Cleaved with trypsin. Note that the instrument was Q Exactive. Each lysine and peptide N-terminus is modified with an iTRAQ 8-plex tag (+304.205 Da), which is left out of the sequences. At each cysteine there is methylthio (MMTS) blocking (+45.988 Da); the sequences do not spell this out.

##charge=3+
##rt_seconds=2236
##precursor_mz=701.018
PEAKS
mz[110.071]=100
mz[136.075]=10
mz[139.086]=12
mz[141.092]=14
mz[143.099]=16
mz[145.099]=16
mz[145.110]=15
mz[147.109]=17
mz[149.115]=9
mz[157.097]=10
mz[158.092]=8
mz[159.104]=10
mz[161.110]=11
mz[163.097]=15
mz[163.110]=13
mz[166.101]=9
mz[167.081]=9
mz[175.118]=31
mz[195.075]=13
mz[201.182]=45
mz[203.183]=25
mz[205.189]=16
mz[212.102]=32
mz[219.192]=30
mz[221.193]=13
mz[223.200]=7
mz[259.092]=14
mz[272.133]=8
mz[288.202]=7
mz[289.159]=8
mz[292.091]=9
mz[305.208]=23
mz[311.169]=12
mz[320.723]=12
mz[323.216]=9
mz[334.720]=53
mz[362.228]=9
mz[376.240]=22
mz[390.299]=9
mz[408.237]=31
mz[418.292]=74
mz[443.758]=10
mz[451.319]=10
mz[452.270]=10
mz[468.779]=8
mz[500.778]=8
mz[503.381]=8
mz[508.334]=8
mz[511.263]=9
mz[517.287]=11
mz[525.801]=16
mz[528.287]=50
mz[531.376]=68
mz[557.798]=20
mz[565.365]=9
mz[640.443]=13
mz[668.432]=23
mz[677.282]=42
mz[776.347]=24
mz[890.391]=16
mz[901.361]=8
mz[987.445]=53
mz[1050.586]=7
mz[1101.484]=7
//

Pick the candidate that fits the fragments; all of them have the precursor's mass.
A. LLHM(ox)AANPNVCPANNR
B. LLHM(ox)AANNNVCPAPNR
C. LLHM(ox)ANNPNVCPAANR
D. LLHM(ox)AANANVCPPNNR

LLHM(ox)ANNPNVCPAANR, candidate C. Counting the matched b and y ions gives 8 for A, 8 for B, 16 for C and 8 for D.

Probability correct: 0.99
Marked peaks:
imm(H) 110.07
y1-NH3 158.09
y1 175.12
int(NP) 212.10
y2-NH3 272.13
y2 289.16
cleaved tag 305.21
int(PNV) 311.17
b3²⁺ 334.72
a1 390.30
b4²⁺ 408.24
b1 418.29
b5²⁺ 443.76
b6²⁺ 500.78
a2 503.38
y5-NH3 511.26
y5 528.29
b2 531.38
b7²⁺ 557.80
a3 640.44
b3 668.43
y6 677.28
y7 776.35
y8 890.39
y9 987.45
b7-CH4SO 1050.59
y10 1101.48